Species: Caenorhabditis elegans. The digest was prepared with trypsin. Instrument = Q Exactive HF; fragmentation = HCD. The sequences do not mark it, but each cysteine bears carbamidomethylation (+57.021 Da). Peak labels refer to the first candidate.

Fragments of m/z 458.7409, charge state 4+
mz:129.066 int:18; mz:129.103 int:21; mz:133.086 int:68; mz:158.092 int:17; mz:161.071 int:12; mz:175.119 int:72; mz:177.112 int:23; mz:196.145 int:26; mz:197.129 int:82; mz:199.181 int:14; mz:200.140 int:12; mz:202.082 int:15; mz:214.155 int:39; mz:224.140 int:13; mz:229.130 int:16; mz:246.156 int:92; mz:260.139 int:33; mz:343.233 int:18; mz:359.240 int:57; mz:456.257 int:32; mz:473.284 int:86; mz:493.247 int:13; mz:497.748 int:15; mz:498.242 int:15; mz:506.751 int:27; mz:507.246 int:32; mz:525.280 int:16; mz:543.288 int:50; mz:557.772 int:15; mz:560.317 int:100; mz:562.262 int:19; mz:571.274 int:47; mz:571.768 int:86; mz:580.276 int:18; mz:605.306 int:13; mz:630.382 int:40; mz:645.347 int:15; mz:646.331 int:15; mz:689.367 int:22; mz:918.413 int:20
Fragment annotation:
175.119 → y1
246.156 → y2
359.240 → y3
473.284 → y4
560.317 → y5
580.276 → b10 2+
158.092 → y1-NH3
229.130 → y2-NH3
456.257 → y4-NH3
543.288 → y5-NH3
224.140 → b2-H2O
645.347 → b6-H2O
646.331 → b6-NH3
506.751 → b9-H2O 2+
507.246 → b9-NH3 2+
571.274 → b10-H2O 2+
571.768 → b10-NH3 2+
214.155 → a2
202.082 → int(SN)
Sequence: QIGNLHHTEEISNLAR
Conf.: 0.90
Modifications: none
Formula: C77H126N26O26
Calculated mass: 1830.9337 Da
Precursor error: +0.5 ppm
Protein match: Acetyl-CoA carboxylase (pod-2, H2L0M0)
Observed mass: 1830.934 Da
Residues whose order the peaks leave open: Q1-E10